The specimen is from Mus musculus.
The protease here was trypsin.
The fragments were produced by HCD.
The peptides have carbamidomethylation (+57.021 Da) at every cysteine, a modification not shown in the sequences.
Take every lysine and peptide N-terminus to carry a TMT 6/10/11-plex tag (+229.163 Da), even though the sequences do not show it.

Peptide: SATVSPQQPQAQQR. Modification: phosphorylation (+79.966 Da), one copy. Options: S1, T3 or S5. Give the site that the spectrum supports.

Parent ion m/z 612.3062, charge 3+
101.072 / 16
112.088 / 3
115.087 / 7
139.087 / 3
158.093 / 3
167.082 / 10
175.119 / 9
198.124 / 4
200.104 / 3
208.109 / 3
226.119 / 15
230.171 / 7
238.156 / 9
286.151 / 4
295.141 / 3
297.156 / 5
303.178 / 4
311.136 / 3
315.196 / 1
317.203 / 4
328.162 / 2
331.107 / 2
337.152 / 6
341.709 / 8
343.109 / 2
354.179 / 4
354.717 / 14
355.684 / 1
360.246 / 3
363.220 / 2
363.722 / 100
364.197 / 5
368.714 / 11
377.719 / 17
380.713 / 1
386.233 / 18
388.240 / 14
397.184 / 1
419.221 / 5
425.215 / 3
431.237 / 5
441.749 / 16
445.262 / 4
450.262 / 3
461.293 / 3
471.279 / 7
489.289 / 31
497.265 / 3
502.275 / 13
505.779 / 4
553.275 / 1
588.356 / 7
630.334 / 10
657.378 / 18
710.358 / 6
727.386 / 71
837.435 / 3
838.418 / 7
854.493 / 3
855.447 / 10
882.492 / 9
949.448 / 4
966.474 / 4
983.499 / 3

With the modification on S5 there is a fit to b3 at 489.289 and b4 at 588.356; with it on T3 there is not. S5 fits b2 at 388.240, b3 at 489.289 and b4 at 588.356; the alternative, S1, fails to. SATVS[Phospho]PQQPQAQQR, modified at S5.

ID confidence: confident
Assigned peaks: 101.072 is immonium Q; 112.088 is immonium R-17; 158.093 is y1-17; 175.119 is y1; 198.124 is int. PQ-28; 200.104 is int. QA; 226.119 is int. PQ; 230.171 is cleaved tag; 286.151 is y2-17; 297.156 is int. PQA; 303.178 is y2; 317.203 is b1; 328.162 is int. QAQ; 354.179 is int. PQQ; 355.684 is y6-17^2+; 360.246 is a2; 364.197 is y6^2+; 388.240 is b2; 425.215 is int. QPQA; 431.237 is y3; 461.293 is a3; 471.279 is b3-18; 489.289 is b3; 502.275 is y4; 553.275 is int. PQAQQ; 588.356 is b4; 630.334 is y5; 657.378 is b5-98; 710.358 is y6-17; 727.386 is y6; 838.418 is y7-17; 855.447 is y7; 882.492 is b7-98; 966.474 is y8-17; 983.499 is y8